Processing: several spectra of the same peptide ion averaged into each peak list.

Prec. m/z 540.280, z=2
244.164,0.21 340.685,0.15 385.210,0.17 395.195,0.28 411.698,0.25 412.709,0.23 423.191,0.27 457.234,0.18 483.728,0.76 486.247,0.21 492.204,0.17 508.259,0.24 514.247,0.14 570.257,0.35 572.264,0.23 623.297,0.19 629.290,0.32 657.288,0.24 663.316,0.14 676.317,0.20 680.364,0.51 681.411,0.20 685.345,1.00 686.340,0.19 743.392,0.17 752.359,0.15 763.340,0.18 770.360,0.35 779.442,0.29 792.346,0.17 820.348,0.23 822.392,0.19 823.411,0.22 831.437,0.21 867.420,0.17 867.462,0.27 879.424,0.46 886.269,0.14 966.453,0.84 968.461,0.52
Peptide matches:
1. ISGHIDFYK (confidence 0.99)
Modified residues: none
Calculated monoisotopic mass: 1078.5447 Da
Share of listed intensity explained: 49%
Residues the ladder does not order: Y8-K9
What each peak is: b4+ (395.195), y6++ (411.698), int(GHID) (423.191), y3+ (457.234), y8++ (483.728), b5+ (508.259), y4+ (572.264), b6+ (623.297), y5+ (685.345), y5+ 13C (686.340), b7-H2O+ (752.359), b7+ (770.360), y6+ (822.392), y7+ (879.424), y8+ (966.453)

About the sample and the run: The analysed material came from Zea mays. Spectra were acquired by CID fragmentation.